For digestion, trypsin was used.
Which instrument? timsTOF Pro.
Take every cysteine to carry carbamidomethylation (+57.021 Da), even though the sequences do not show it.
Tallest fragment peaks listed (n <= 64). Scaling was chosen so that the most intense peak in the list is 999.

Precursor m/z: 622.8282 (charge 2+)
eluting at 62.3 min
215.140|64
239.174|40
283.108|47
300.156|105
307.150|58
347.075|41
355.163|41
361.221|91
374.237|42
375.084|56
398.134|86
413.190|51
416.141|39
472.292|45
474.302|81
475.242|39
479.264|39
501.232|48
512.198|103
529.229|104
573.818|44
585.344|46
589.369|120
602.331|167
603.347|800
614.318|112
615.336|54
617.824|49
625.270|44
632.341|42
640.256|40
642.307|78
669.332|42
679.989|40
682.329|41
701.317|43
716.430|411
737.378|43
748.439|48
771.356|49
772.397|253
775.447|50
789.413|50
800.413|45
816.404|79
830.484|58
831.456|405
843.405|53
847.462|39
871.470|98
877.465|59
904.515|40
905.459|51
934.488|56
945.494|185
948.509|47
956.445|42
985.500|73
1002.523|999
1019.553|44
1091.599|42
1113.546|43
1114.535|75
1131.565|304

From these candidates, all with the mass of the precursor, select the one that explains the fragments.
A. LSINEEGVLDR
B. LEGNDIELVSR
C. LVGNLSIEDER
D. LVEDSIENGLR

The answer is B, LEGNDIELVSR. Count of matched b and y ions: 1 for A, 12 for B, 1 for C and 1 for D.

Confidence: 99%
Fragment annotation: 215.140 [a2]; 300.156 [b3]; 361.221 [y3]; 416.141 [int(EGND)]; 474.302 [y4]; 501.232 [a5]; 512.198 [b5-NH3]; 529.229 [b5]; 585.344 [y5-H2O]; 603.347 [y5]; 614.318 [p-NH3²⁺]; 642.307 [b6]; 716.430 [y6]; 771.356 [b7]; 831.456 [y7]; 945.494 [y8]; 985.500 [y9-NH3]; 1002.523 [y9]; 1113.546 [y10-H2O]; 1114.535 [y10-NH3]; 1131.565 [y10]